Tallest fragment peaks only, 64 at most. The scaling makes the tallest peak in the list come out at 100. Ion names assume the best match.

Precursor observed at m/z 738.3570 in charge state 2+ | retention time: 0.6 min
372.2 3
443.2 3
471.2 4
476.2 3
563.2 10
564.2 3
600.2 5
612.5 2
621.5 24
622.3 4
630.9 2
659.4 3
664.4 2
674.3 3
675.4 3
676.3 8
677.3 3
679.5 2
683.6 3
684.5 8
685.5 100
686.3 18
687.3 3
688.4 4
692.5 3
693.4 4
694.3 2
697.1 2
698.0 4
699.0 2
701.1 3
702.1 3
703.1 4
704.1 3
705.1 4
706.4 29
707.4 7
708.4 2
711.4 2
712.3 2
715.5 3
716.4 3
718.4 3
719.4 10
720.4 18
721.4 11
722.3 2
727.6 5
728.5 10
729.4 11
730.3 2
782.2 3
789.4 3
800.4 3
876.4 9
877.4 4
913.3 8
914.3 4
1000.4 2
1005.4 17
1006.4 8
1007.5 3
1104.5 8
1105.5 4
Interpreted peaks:
y4	476.2
y5 +S	563.2
y6 +L	676.3
y7 +L	789.4
y8 +S	876.4
y9 +E	1005.4
y10 +V	1104.5
y11 2+ +H	621.5
b4	471.2
b5 +E	600.2
b7 +SL	800.4
b8 +L	913.3
b9 +S	1000.4
b7-H2O	782.2
a4	443.2
parent-H2O 2+	729.4
y5 isotope	564.2
y6 isotope	677.3
y8 isotope	877.4
b8 isotope	914.3
y9 isotope	1006.4
y10 isotope	1105.5
Peptide matches:
1) M[Oxidation]SHVESLLSSNQK, near certain, 99%
PTMs: oxidation on M1
Precursor error: -6.2 ppm
Explained intensity: 32%
Bond coverage: 8 of 12
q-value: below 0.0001
Neutral mass: 1474.699 Da
Residues whose order the peaks leave open: M1-S2, S10-K13

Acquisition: Enzymatic digestion was performed using trypsin. Acquired on LTQ Orbitrap Velos. The fragment scans are low resolution (about ±0.5 m/z).